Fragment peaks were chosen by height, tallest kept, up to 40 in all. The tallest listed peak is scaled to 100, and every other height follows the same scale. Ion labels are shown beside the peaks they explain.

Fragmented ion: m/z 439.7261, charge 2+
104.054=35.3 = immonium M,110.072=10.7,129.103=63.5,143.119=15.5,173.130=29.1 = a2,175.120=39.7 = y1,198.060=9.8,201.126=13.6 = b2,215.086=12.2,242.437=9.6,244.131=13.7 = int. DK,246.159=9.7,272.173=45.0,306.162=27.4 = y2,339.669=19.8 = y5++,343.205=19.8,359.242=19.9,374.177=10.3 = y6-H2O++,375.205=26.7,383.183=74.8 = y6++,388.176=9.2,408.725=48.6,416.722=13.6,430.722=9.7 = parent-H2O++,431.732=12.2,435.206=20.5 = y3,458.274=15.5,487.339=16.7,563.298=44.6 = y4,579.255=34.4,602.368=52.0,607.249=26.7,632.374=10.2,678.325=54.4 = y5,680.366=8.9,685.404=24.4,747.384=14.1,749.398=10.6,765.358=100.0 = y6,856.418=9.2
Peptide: LSDKEMR (99%)
Modifications: none; Elemental formula: C35H63N11O13S; Calculated monoisotopic mass: 877.4328 Da; Error: +5.6 ppm; Cleavages seen: 6 of 6; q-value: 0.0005; From protein: ABC transporter (DEACI_1385, A0A8S0XWI3); Precursor neutral mass: 877.438 Da; Residues the ladder does not order: none
Probably co-isolated: MM[+15.9949]DKIAR (2+, m/z 440.73): y2 246.159, y3 359.242, y4 487.339, y5 602.368, y6 749.398

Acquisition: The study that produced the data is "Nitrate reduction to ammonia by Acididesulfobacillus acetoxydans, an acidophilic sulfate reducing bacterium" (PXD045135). The sample was prepared from Acididesulfobacillus acetoxydans. Recorded for this sample: strain: DSM 29876; material: cells; medium: anoxic basal medium with glycerol and yeast extract; time: mid-exponential phase; treatment: sulfate as electron acceptor (20 mM sulfate). Proteins were subjected to digestion with trypsin. The spectra come from Orbitrap Exploris 480, and fragmentation was by HCD.